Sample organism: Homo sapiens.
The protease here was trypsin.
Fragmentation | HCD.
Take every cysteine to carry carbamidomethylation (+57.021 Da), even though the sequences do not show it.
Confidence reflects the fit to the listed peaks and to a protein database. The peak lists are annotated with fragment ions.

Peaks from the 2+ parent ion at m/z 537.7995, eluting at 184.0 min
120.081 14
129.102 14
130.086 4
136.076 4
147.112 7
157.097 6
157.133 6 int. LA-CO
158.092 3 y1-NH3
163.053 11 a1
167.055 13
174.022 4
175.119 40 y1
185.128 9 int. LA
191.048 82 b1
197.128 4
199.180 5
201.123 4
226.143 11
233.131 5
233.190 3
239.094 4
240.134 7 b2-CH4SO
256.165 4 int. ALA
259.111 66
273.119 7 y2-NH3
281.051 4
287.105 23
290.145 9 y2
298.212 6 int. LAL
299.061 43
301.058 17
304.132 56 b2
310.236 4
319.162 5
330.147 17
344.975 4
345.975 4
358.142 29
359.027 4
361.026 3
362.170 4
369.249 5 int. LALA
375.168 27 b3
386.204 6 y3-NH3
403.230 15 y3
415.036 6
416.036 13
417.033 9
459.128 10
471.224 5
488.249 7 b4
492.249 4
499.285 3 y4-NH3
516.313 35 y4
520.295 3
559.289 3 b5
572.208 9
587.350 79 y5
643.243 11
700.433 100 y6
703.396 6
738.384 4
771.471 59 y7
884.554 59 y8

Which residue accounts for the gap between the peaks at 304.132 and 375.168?
The gap amounts to 71.036; the matching residue is alanine (A) at residue mass 71.037.

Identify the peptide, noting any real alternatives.
[Carbamyl]-M[Oxidation]LALALLDR
How sure: 99%

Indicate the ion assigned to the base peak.
m/z 700.433 represents y6, namely the last 6 residues (LALLDR), charge 1+.

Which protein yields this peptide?
Nuclear pore complex protein Nup205 (NUP205, Q92621), residues 1494 to 1502.